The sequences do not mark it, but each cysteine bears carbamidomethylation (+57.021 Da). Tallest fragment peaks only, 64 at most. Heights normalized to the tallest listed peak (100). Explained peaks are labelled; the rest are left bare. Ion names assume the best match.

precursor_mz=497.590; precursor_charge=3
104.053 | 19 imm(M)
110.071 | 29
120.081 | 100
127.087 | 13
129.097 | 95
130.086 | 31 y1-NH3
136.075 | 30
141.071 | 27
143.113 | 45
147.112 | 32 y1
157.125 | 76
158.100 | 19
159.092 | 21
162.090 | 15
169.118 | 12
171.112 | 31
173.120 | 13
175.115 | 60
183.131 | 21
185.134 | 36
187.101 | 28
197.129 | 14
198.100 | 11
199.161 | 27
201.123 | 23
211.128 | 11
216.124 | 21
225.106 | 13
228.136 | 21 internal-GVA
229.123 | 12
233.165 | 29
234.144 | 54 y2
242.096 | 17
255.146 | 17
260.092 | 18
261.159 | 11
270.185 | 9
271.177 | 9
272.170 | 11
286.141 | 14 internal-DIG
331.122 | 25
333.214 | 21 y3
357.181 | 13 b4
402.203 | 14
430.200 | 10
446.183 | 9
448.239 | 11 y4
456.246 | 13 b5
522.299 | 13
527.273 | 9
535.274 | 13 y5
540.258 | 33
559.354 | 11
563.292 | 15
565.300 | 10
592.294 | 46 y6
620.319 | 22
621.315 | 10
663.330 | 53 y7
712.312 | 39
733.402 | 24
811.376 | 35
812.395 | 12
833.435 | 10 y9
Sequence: ADIGVAMGIAGSDVSK
Conf.: almost certain, 99%
Molecular formula: C62H107N17O23S
Share of listed intensity explained: 22%
Protein's organism: Mus musculus

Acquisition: Organism(s): Mus musculus. Recorded for this sample: strain: C57BL/6J; material: retina; extract: global proteome (no glycan enrichment). The digesting enzyme was trypsin. Instrument = LTQ Orbitrap Velos.